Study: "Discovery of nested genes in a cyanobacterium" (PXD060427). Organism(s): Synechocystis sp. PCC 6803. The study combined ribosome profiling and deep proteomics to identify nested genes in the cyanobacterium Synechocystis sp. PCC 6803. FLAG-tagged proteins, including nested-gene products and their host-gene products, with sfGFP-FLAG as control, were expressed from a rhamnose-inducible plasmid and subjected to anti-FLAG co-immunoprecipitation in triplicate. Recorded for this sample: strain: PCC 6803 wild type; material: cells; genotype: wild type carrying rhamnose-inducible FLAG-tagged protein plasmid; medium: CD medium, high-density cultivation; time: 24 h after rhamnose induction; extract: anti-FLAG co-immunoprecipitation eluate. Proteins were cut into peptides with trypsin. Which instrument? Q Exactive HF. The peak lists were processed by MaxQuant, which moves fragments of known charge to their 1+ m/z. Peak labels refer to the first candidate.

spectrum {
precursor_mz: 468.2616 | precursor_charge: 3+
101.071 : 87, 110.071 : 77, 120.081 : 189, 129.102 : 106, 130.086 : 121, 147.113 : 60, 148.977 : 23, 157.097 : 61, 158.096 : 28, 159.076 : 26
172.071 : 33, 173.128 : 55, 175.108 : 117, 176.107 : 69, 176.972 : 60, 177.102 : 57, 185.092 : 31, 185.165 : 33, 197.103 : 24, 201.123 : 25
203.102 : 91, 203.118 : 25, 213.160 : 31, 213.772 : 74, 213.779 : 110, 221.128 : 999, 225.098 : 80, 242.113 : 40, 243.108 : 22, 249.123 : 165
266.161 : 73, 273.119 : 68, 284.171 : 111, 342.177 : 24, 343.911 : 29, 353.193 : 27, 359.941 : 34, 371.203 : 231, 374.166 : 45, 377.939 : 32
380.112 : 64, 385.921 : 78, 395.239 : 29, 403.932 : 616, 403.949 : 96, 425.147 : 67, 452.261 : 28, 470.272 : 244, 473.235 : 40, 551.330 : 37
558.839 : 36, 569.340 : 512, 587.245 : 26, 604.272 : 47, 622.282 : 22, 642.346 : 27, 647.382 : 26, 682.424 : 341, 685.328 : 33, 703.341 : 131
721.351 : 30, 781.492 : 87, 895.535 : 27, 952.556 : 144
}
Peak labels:
y1 147.113
y2 284.171
y3 371.203
y4 470.272
y5 569.340
y6 682.424
y7 781.492
y8 895.535
y9 952.556
b2 249.123
b6 622.282
b7 721.351
y1-H2O 129.102
y1-NH3 130.086
y2-H2O 266.161
y3-H2O 353.193
y3-H2O++ 177.102
y4-H2O 452.261
y5-H2O 551.330
b6-H2O 604.272
b7-H2O 703.341
a2 221.128
internal-TG 159.076
internal-GN 172.071
internal-TT-CO 175.108
internal-TT-H2O 185.092
internal-VL-CO 185.165
internal-SH-CO 197.103
internal-TT 203.102
internal-VL 213.160
internal-SH 225.098
internal-TGN 273.119
internal-TTGN 374.166
imm H 110.071
imm F 120.081
Best candidate: TFTTGNVLVVSHK
Assignment confidence: 99%
Alternative assignments: -
Monoisotopic mass: 1401.7616 Da
Explained intensity: 70%
Source protein: phosphoglycerate mutase (2,3-diphosphoglycerate-dependent) (sll0395, Q55734)
Position in protein: 140-152
Taxon: Synechocystis sp.
Stretches of unproven order: T1-F2